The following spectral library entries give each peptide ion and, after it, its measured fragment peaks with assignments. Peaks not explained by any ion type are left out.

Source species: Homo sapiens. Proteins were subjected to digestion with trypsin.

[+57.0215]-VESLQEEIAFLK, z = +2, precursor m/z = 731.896
<pre>
(258.145, 23) "a2"
(260.195, 6) "y2"
(286.141, 35) "b2"
(345.181, 7) "a3"
(355.162, 37) "b3-H2O"
(373.172, 32) "b3"
(407.267, 19) "y3"
(458.225, 10) "int. ESLQ"
(468.245, 38) "b4-H2O"
(478.304, 29) "y4"
(591.391, 21) "y5"
(614.306, 8) "b5"
(720.427, 17) "y6"
(722.891, 8) "prec-H2O++"
(723.379, 11) "prec-NH3++"
(725.344, 4) "b6-H2O"
(743.358, 8) "b6"
(831.457, 4) "y7-H2O"
(849.475, 49) "y7"
(872.397, 7) "b7"
(959.512, 11) "y8-H2O"
(960.507, 14) "y8-NH3"
(977.534, 34) "y8"
(978.534, 35) "y8 13C"
(1056.520, 4) "b9"
(1090.611, 24) "y9"
(1159.634, 9) "y10-H2O"
(1177.648, 100) "y10"
(1289.682, 9) "y11-NH3"
(1306.691, 36) "y11"
</pre>
ID confidence: highly likely